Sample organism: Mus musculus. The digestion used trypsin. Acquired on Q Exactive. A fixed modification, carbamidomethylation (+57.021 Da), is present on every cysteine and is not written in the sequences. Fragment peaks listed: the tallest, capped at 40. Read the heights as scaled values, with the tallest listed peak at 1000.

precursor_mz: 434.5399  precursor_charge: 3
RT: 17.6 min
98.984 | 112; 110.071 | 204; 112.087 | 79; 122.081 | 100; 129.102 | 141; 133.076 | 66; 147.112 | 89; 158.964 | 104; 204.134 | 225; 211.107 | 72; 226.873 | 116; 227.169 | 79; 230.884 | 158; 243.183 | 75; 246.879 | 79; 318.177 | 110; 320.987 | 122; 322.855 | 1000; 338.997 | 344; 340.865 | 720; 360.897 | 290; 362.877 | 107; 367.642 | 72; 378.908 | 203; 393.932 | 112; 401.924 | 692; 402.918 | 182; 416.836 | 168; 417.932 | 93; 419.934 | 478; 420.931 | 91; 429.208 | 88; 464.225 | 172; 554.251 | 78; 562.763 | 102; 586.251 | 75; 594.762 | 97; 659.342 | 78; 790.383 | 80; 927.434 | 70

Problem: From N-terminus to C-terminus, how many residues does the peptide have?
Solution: 11 residues long.

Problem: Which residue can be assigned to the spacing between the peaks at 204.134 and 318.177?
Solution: Between the peaks lies a gap of 114.043, matching asparagine (N), for which the residue mass is 114.043.

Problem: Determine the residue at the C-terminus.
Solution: Lysine (K)

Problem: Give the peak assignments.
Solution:
| m/z | ion |
|---|---|
| 147.112 | y1+ |
| 204.134 | y2+ |
| 318.177 | y3+ |
| 659.342 | y6+ |
| 790.383 | y7+ |
| 927.434 | y8+ |
| 464.225 | y8++ |
| 594.762 | y10++ |
| 129.102 | y1-H2O+ |
| 429.208 | y4-NH3+ |
| 562.763 | y10-CH4SO++ |
| 586.251 | y10-NH3++ |
| 211.107 | b2-NH3+ |
| 110.071 | imm H |

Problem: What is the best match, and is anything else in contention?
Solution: LNM[Oxidation]HMNVQNGK
ID confidence: 99%